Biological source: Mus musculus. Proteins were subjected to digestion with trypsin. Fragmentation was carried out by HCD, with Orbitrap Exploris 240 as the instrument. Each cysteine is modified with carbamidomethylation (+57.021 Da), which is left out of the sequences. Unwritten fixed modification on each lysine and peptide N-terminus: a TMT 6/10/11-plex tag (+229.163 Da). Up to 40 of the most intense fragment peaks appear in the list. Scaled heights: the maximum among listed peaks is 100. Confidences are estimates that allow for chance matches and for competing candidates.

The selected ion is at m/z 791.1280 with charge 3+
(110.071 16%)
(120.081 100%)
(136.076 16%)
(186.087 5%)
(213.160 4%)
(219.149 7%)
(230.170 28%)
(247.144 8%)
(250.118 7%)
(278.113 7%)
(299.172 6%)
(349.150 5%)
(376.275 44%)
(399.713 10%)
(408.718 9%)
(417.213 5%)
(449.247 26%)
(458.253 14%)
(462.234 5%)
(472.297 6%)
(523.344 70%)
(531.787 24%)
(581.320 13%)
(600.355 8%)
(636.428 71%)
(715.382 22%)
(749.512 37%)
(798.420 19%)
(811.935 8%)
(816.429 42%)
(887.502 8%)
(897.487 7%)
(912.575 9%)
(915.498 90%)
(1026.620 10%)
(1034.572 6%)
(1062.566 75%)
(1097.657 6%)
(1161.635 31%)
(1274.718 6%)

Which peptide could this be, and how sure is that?
LEQDTVFVLANYILFK
Confidence: 99%

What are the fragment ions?
120.08: imm. F; 136.08: imm. Y; 186.09: int AN; 213.16: int VL; 219.15: int VF-CO; 230.17: cleaved tag; 247.14: int VF; 250.12: int NY-CO; 278.11: int NY; 299.17: int LAN; 349.15: int ANY; 376.28: y1+; 462.23: int LANY; 472.30: b2+; 523.34: y2+; 600.36: b3+; 636.43: y3+; 715.38: b4+; 749.51: y4+; 798.42: b5-H2O+; 816.43: b5+; 887.50: a6+; 897.49: b6-H2O+; 912.58: y5+; 915.50: b6+; 1026.62: y6+; 1034.57: a7+; 1062.57: b7+; 1097.66: y7+; 1161.64: b8+; 1274.72: b9+